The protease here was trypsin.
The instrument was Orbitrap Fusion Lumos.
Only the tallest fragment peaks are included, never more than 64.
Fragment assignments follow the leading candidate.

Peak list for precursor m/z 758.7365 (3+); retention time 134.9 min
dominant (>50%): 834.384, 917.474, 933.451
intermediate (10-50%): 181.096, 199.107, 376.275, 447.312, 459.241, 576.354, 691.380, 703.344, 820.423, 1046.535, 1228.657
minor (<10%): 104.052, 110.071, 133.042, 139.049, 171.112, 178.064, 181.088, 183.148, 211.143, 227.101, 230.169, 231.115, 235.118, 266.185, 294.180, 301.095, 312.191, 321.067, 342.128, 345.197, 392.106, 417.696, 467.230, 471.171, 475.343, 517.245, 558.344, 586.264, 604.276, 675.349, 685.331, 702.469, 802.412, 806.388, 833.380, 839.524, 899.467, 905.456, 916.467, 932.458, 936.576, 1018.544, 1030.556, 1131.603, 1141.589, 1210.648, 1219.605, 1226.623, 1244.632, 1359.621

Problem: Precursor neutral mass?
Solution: Result 2273.188 Da; calc: (m/z − 1.00728) × 3.

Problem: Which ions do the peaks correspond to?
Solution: 104.052: imm. M, 171.112: int. PT-CO, 181.096: int. PT-H2O, 183.148: int. LP-CO, 199.107: int. PT, 211.143: int. LP, 227.101: int. PE, 230.169: whole tag, 231.115: int. VM, 294.180: int. LPT-H2O, 312.191: int. LPT, 342.128: int. PED, 345.197: b1, 376.275: y1, 447.312: y2, 459.241: y6++, 471.171: int. PEDE, 517.245: b3, 558.344: y3-H2O, 576.354: y3, 586.264: b4-H2O, 604.276: b4, 675.349: a5, 685.331: b5-H2O, 691.380: y4, 703.344: b5, 802.412: y5-H2O, 806.388: a6, 820.423: y5, 834.384: b6, 899.467: y6-H2O, 905.456: a7, 917.474: y6, 933.451: b7, 1018.544: a8, 1030.556: y7, 1046.535: b8, 1131.603: y8, 1210.648: y9-H2O, 1226.623: b10-H2O, 1228.657: y9, 1244.632: b10

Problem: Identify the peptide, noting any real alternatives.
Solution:
  (tmt)-DGDSVMVLPTIPEDEAK(tmt) (confidence 0.99)

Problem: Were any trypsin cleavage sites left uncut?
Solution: Zero.

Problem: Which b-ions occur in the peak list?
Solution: b1, b3, b4, b5, b6, b7, b8 and b10.